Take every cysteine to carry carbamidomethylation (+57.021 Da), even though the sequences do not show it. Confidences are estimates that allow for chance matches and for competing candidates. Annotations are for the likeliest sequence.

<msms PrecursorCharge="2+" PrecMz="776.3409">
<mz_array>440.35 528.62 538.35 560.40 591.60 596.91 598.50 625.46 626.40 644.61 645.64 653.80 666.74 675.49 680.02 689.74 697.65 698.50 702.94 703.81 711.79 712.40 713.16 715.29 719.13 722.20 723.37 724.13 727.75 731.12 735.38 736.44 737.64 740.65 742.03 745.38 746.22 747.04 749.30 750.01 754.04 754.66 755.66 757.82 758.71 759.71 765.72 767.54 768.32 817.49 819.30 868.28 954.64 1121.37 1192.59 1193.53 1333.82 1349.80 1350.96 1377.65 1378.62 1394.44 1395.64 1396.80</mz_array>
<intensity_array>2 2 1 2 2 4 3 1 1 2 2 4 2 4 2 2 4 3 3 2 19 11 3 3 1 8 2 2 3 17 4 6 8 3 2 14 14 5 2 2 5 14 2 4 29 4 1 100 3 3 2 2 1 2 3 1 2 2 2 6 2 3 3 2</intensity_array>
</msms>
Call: no confident match
Neutral mass: 1550.667 Da

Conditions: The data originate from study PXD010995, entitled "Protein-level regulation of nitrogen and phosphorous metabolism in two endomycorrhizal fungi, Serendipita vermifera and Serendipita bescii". Sample source (organism): Serendipita vermifera MAFF 305830. Recorded for this sample: method: 2D LC-MS/MS, LTQ Orbitrap. Digestion was done with trypsin. Fragment masses are of low resolution, good to about 0.5 m/z.